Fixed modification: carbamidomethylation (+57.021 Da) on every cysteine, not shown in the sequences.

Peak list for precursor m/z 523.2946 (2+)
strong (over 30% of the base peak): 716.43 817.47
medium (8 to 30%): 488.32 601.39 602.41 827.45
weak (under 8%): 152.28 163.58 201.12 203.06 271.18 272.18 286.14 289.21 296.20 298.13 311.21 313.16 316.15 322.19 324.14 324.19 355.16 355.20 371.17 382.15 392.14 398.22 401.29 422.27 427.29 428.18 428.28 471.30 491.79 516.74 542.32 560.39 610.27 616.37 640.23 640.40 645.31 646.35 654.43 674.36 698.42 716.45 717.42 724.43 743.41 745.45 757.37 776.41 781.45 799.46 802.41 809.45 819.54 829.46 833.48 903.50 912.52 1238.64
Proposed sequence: DLTDISLLR (confidence 0.98)
Modifications: none; Calculated monoisotopic mass: 1044.5815 Da; Precursor error: -6.6 ppm; Share of listed intensity explained: 59%; Backbone bonds with an ion: 5 of 8; Protein: Leucine-rich repeat-containing protein 23 (Lrrc23, O35125); Position in protein: 77-85; Species: Mus musculus; Observed mass: 1044.575 Da
Assignments:
  201.12 a2
  316.15 internal DIS
  401.29 y3
  427.29 internal ISLL
  471.30 y4-NH3
  488.32 y4
  601.39 y5
  645.31 b6
  698.42 y6-H2O
  716.43 y6
  799.46 y7-H2O
  817.47 y7

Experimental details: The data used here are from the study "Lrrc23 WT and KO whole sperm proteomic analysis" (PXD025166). organism=Mus musculus. Recorded for this sample: material: sperm; genotype: wild type; extract: urea lysate, trypsin digest. Proteolysis: trypsin. Measurements were performed with timsTOF Pro as the instrument.